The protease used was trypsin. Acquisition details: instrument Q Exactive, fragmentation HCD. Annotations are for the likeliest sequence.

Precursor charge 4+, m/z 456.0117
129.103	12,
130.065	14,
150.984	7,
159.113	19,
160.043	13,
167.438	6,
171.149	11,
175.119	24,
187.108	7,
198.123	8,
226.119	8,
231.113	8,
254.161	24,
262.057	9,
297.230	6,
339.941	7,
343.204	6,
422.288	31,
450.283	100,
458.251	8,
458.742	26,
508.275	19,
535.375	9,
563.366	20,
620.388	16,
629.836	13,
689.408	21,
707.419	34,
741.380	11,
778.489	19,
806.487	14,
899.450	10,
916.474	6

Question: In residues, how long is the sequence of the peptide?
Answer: Residue count: 17.

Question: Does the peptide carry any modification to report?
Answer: No modifications to list.

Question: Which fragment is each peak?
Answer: 159.113 [int. SV-CO] | 175.119 [y1] | 187.108 [int. SV] | 254.161 [b2] | 422.288 [a4] | 450.283 [b4] | 458.251 [y3] | 458.742 [y8(2+)] | 508.275 [y9(2+)] | 535.375 [a5] | 563.366 [b5] | 620.388 [b6] | 629.836 [y12(2+)] | 689.408 [b7-H2O] | 707.419 [b7] | 741.380 [y6-NH3] | 778.489 [a8] | 806.487 [b8] | 899.450 [y8-NH3] | 916.474 [y8]

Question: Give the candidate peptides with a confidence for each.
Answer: RPPVLGSVVGTGSRPWR (confidence 0.99)

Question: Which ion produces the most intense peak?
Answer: m/z 450.283 is due to b4, that is, the first 4 residues (RPPV), charge 1+.

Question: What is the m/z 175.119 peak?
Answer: The annotation at m/z 175.119 is y1, which stands for the last residue (R), charge 1+.

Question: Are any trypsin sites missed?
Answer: No, none.